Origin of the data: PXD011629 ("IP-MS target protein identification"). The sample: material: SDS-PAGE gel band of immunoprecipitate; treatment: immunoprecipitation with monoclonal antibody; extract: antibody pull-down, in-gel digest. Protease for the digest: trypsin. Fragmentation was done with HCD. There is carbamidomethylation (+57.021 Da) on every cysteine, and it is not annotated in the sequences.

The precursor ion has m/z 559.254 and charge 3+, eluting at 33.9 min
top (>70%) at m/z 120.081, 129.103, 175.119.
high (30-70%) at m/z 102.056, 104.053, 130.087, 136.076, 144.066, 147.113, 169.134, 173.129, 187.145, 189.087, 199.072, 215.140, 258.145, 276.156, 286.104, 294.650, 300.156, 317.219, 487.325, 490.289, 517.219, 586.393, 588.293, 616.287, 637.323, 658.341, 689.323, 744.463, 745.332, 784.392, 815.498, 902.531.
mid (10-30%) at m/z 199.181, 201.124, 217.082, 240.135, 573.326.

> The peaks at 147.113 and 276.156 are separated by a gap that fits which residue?
Subtraction gives 129.043, which matches the residue mass of glutamate (E) (129.043).

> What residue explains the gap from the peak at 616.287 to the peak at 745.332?
Spacing 129.045 -> glutamate (E), residue mass 129.043.

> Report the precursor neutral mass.
The value is 1674.740 Da, the product of (m/z − 1.00728) and 3.

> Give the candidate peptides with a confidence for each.
1. MDRNVEM[Oxidation]FM[Oxidation]TIEK (almost certain)

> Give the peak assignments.
imm(E) 102.056; imm(M) 104.053; imm(F) 120.081; y1-H2O 129.103; y1-NH3 130.087; y1 147.113; y2-H2O 258.145; y2 276.156; y4 490.289; b4 517.219; y5-CH4SO 573.326; a5 588.293; b5 616.287; y5 637.323; b6 745.332; y6 784.392

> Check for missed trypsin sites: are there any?
1, on the C-terminal side of R3.